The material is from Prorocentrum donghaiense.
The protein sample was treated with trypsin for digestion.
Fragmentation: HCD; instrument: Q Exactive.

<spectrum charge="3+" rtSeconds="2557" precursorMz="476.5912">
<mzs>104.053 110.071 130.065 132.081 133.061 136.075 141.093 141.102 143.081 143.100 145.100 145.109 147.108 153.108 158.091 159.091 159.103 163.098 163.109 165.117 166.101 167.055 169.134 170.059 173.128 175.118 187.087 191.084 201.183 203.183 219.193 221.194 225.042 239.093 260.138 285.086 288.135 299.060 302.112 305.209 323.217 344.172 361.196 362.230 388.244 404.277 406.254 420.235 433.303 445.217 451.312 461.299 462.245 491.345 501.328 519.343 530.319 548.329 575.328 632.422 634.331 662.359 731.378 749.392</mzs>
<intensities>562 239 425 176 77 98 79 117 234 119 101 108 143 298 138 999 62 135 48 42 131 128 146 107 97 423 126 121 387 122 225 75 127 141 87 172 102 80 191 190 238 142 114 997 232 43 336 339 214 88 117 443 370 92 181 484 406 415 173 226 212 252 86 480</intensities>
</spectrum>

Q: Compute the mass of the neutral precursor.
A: 1426.752 Da, the result of (m/z minus 1.00728) times 3.

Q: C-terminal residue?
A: Arginine (R)

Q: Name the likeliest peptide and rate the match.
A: {"[+304.2054]-GVSMSSLTWR": "very high"}

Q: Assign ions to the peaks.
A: y_1 at 175.118 | y_2 at 361.196 | y_3 at 462.245 | y_4 at 575.328 | y_5 at 662.359 | y_6 at 749.392 | b_1 at 362.230 | b_2 at 461.299 | b_3 at 548.329 | y_1-17 at 158.091 | y_2-17 at 344.172 | y_3-17 at 445.217 | y_6-18 at 731.378 | b_3-18 at 530.319 | a_2 at 433.303 | int TW-28 at 260.138 | int TW at 288.135 | M immonium at 104.053 | W immonium at 159.091 | intact tag at 305.209

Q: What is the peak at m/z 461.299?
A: The peak at m/z 461.299 is assigned to b_2, which represents the first 2 residues (GV), charge 1+.

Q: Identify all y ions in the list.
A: y1, y2, y3, y4, y5 and y6.

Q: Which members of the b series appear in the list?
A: b1, b2 and b3.